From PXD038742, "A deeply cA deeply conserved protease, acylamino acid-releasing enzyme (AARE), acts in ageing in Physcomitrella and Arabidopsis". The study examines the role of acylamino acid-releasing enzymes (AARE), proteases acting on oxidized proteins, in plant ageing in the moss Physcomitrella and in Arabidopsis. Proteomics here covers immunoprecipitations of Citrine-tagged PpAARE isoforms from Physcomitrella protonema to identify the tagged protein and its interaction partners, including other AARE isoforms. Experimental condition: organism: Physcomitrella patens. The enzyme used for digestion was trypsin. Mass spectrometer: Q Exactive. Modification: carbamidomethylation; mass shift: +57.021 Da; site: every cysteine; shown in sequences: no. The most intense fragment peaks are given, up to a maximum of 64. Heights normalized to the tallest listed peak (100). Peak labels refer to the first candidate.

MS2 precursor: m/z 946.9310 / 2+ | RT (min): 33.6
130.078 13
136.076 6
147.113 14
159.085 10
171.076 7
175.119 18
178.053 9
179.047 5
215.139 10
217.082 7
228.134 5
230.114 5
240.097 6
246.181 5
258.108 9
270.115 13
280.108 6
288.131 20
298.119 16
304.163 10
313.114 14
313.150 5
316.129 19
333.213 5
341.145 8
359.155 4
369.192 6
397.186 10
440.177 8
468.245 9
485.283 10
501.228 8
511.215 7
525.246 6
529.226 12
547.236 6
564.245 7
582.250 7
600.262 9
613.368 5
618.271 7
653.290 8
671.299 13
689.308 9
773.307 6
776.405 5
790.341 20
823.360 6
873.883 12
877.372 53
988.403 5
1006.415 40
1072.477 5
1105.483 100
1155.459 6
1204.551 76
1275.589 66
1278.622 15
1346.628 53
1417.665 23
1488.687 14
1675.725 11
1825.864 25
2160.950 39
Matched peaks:
171.08	b(2)-H2O+
175.12	y(1)+
217.08	int. SE
258.11	b(3)-H2O+
304.16	y(2)+
359.16	int. SEAA
529.23	b(6)-H2O+
547.24	b(6)+
564.25	y(4)+
600.26	b(7)-H2O+
618.27	b(7)+
671.30	b(8)-H2O+
689.31	b(8)+
773.31	y(6)-NH3+
790.34	y(6)+
877.37	y(7)+
988.40	y(8)-H2O+
1006.42	y(8)+
1105.48	y(9)+
1204.55	y(10)+
1275.59	y(11)+
1346.63	y(12)+
1417.67	y(13)+
1488.69	y(14)+
Match: STSEAAAAVVESPEMEER (firm, 99%)
Elemental formula: C76H125N21O33S; Calculated mass: 1891.8469 Da; Intensity explained: 59%; Bond coverage: 12 of 17; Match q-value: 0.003; Precursor neutral mass: 1891.847 Da; Peptide ends: one end was not made by the enzyme